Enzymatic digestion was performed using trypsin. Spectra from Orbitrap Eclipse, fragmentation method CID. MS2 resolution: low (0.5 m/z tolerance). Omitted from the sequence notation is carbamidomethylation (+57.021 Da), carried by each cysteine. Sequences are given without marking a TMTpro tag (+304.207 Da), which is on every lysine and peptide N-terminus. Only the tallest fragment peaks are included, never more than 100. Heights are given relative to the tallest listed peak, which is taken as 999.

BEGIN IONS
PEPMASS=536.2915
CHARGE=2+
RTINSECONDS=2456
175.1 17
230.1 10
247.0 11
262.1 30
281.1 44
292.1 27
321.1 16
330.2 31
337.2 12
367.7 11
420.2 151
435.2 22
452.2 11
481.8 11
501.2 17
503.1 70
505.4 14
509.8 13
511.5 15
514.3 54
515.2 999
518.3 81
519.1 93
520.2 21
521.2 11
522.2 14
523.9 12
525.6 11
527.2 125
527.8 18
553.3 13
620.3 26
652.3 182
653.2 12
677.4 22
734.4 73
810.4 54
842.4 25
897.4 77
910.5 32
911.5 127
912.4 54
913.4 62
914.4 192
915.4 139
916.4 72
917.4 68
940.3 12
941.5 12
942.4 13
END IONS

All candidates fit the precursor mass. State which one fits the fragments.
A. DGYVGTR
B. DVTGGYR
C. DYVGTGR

B
Per candidate, the matched b and y ions number 4 for A, 10 for B and 4 for C.

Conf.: 0.99
Identified fragments: y1 (175.1), y6 (652.3), b1 (420.2), b2 (519.1), b3 (620.3), b4 (677.4), b5 (734.4), b6 (897.4), y4-NH3 (435.2), p-H2O++ (527.2), b2 isotope (520.2), y6 isotope (653.2)